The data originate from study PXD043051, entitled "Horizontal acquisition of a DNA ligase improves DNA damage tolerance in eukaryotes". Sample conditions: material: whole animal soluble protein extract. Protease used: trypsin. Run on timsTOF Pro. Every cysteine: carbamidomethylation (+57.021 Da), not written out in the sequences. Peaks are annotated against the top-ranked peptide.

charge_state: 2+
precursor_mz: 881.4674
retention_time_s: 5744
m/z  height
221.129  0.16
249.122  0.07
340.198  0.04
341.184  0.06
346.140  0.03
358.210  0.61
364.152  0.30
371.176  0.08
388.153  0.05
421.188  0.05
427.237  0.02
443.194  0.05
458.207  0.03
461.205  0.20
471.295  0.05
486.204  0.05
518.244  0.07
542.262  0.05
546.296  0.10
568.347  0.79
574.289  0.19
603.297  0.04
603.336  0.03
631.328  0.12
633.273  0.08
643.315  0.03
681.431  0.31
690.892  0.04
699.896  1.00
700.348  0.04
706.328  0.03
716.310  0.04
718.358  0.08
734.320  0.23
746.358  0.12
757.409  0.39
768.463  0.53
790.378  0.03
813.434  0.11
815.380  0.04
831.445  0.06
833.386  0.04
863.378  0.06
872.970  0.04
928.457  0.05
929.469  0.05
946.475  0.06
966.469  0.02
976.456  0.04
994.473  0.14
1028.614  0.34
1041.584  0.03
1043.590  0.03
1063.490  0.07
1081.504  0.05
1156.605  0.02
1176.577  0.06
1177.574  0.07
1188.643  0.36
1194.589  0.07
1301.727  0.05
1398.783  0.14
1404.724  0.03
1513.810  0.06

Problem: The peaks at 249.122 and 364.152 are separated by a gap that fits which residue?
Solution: With a residue mass of 115.027, aspartate (D) matches the gap of 115.030.

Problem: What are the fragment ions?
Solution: 358.210 = y(3), 471.295 = y(4), 568.347 = y(5), 681.431 = y(6), 768.463 = y(7), 1028.614 = y(9), 1188.643 = y(10), 1301.727 = y(11), 1398.783 = y(12), 699.896 = y(12)++, 1513.810 = y(13), 757.409 = y(13)++, 249.122 = b(2), 364.152 = b(3), 461.205 = b(4), 574.289 = b(5), 734.320 = b(6), 994.473 = b(8), 1081.504 = b(9), 1194.589 = b(10), 1404.724 = b(12), 340.198 = y(3)-H2O, 341.184 = y(3)-NH3, 690.892 = y(12)-H2O++, 346.140 = b(3)-H2O, 443.194 = b(4)-H2O, 716.310 = b(6)-H2O, 863.378 = b(7)-H2O, 976.456 = b(8)-H2O, 1063.490 = b(9)-H2O, 1176.577 = b(10)-H2O, 221.129 = a(2), 546.296 = a(5), 706.328 = a(6), 371.176 = internal PIC, 421.188 = internal ICF, 486.204 = internal DPIC, 518.244 = internal PICF, 631.328 = internal PICFL, 718.358 = internal PICFLS, 1177.574 = b(10)-H2O 13C

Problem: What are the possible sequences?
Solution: TFDPICFLSLPLPNK
Conf.: very strong

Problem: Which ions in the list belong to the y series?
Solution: y3, y4, y5, y6, y7, y9, y10, y11, y12 and y13.

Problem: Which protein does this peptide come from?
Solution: Ubiquitinyl hydrolase 1 (XAT740_LOCUS32230, A0A815IF30, Adineta ricciae), residues 352 to 366 (shared; other genes: 11).

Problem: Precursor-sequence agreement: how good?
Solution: With a calculated m/z of 881.4658, the error comes to +1.8 ppm.